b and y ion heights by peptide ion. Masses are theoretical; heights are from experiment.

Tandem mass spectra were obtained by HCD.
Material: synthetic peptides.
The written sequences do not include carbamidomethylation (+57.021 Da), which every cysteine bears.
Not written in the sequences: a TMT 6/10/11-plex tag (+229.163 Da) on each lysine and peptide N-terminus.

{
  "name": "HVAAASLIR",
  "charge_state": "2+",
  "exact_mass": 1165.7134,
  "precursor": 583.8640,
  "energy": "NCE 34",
  "mzs": [800.499, 367.229, 175.119, 701.430, 466.298, 766.441, 383.724, 879.525, 630.393, 992.609, 679.409, 537.335, 608.372, 340.208, 559.356, 304.690, 440.266, 488.319, 288.203],
  "intensities": [100, 93, 88, 85, 50, 35, 31, 31, 24, 24, 20, 18, 18, 10, 10, 8, 5, 5, 4],
  "annotation": ["y8", "b1", "y1", "y7", "b2", "b6", "b6++", "b7", "y6", "b8", "b5", "b3", "b4", "b5++", "y5", "b4++", "b7++", "y4", "y2"]
}

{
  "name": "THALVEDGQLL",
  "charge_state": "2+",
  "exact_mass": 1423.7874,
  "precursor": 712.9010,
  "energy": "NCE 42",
  "mzs": [539.314, 468.277, 652.398, 331.218, 376.237, 751.466, 498.272, 245.186, 440.758, 132.102, 880.509, 995.536, 526.782, 1052.557],
  "intensities": [100, 58, 56, 19, 17, 16, 11, 10, 8, 6, 5, 5, 4, 4],
  "annotation": ["b3", "b2", "b4", "b1", "b5++", "b5", "b7++", "y2", "b6++", "y1", "b6", "b7", "b8++", "b8"]
}

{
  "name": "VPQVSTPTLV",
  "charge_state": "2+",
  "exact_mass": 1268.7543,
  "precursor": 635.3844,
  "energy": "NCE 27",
  "mzs": [841.498, 429.271, 653.418, 740.450, 1039.599, 231.170, 329.239, 554.350, 530.318, 332.218, 1152.683],
  "intensities": [100, 56, 26, 21, 18, 16, 10, 10, 5, 2, 2],
  "annotation": ["b6", "y4", "b4", "b5", "b8", "y2", "b1", "b3", "y5", "y3", "b9"]
}

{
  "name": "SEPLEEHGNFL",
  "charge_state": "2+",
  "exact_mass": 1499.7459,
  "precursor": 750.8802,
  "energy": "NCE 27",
  "mzs": [685.333, 611.799, 554.777, 526.267, 914.467, 785.424, 587.294, 446.245, 1051.526, 716.336, 656.382, 1055.516, 279.170, 845.379, 450.235, 1108.547, 317.202, 393.213, 1184.558],
  "intensities": [100, 96, 31, 27, 27, 19, 15, 9, 9, 7, 6, 5, 3, 3, 2, 2, 1, 1, 1],
  "annotation": ["b10++", "b9++", "b8++", "b7++", "b6", "b5", "y5", "b2", "b7", "y6", "b4", "y9", "y2", "y7", "y4", "b8", "b1", "y3", "y10"]
}

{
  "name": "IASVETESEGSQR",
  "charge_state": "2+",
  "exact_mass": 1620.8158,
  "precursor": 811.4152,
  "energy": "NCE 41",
  "mzs": [447.231, 343.254, 175.119, 501.323, 414.291, 729.434, 663.306, 1279.576, 600.392, 893.396, 830.482, 959.525, 1208.539, 1022.439, 303.178, 1121.507, 576.274, 792.348, 1046.557, 390.210, 1175.599, 1232.621, 1319.653],
  "intensities": [100, 99, 90, 84, 66, 66, 57, 52, 43, 41, 26, 23, 23, 18, 15, 13, 12, 12, 11, 10, 5, 5, 2],
  "annotation": ["y4", "b1", "y1", "b3", "b2", "b5", "y6", "y12", "b4", "y8", "b6", "b7", "y11", "y9", "y2", "y10", "y5", "y7", "b8", "y3", "b9", "b10", "b11"]
}

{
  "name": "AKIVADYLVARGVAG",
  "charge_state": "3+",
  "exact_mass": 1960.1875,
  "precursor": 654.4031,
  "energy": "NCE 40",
  "mzs": [528.845, 610.376, 905.520, 386.278, 666.918, 435.812, 329.736, 1091.584, 629.373, 716.452, 1020.547, 1190.653, 301.207, 742.457, 530.305, 147.076, 751.971, 471.331, 1303.737, 459.267, 1056.682, 831.001],
  "intensities": [100, 48, 48, 39, 35, 29, 27, 23, 18, 14, 13, 13, 12, 12, 10, 9, 9, 8, 7, 5, 4, 3],
  "annotation": ["b6++", "b7++", "y9", "b3++", "b8++", "b4++", "b2++", "y11", "y7", "b9++", "y10", "y12", "b1", "y8", "y6", "y2", "b10++", "b5++", "y13", "y5", "b6", "y14++"]
}

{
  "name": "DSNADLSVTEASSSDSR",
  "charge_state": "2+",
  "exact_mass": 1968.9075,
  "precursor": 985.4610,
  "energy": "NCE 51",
  "mzs": [262.151, 732.336, 345.197, 175.119, 546.272, 432.229, 617.309, 845.420, 932.452, 709.311, 377.178, 551.242, 464.210, 638.274],
  "intensities": [100, 84, 51, 43, 34, 20, 15, 9, 6, 4, 2, 2, 1, 1],
  "annotation": ["y2", "b5", "b1", "y1", "b3", "b2", "b4", "b6", "b7", "y7", "y3", "y5", "y4", "y6"]
}

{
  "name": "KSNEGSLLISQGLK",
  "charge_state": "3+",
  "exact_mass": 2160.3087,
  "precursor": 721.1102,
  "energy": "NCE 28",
  "mzs": [644.387, 700.929, 587.845, 761.472, 546.381, 744.435, 376.276, 531.303, 674.440, 874.556, 808.475, 489.360, 836.985, 459.276, 893.527, 987.640, 381.240, 487.787, 337.724, 437.782, 687.414, 1174.683, 1287.767, 294.218, 394.755, 494.324, 1061.599, 1400.851],
  "intensities": [100, 69, 49, 47, 34, 24, 18, 17, 15, 15, 11, 8, 8, 7, 4, 4, 3, 3, 2, 2, 2, 2, 2, 1, 1, 1, 1, 1],
  "annotation": ["b8++", "b9++", "b7++", "y5", "y3", "y12++", "y1", "b6++", "y4", "y6", "b11++", "y2", "b12++", "b4++", "b13++", "y7", "y5++", "b5++", "y4++", "y6++", "y11++", "b7", "b8", "b1++", "b3++", "y7++", "b6", "b9"]
}

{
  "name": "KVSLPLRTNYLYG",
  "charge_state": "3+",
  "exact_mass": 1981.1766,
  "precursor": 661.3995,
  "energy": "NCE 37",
  "mzs": [387.268, 239.103, 443.810, 816.006, 734.474, 294.218, 1096.579, 343.752, 548.878, 872.548, 587.428, 886.613, 1296.695, 773.529, 1395.763, 492.336, 626.929, 686.497, 1209.663, 999.526, 352.187],
  "intensities": [100, 78, 73, 63, 52, 44, 40, 35, 28, 28, 14, 13, 10, 9, 9, 8, 7, 6, 6, 4, 3],
  "annotation": ["b3++", "y2", "b4++", "b10++", "b9++", "b1++", "y9", "b2++", "b6++", "b11++", "b1", "b4", "y11", "b3", "y12", "b5++", "b7++", "b2", "y10", "y8", "y3"]
}